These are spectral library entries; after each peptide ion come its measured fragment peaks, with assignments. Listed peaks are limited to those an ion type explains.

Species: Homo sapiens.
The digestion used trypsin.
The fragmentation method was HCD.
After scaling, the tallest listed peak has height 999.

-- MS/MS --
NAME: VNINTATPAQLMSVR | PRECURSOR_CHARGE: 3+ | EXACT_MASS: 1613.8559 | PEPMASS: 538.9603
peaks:
{605.343, 999} <y5>
{492.259, 909} <y4>
{901.491, 507} <y8>
{733.401, 491} <y6>
{214.118, 418} <b2>
{297.155, 362} <internal PAQ>
{343.208, 304} <y3-H2O>
{451.249, 285} <y8²⁺>
{804.437, 254} <y7>
{169.097, 245} <internal PA>
{358.199, 240} <y6-H2O²⁺>
{696.365, 238} <b7-H2O>
{175.119, 223} <y1>
{474.248, 173} <y4-H2O>
{442.738, 165} <y8-NH3²⁺>
{716.375, 155} <y6-NH3>
{714.375, 131} <b7>
{141.102, 125} <internal PA-CO>
{186.123, 124} <a2>
{216.097, 120} <internal NT>
{228.134, 107} <internal NI>
Estimated confidence: 99%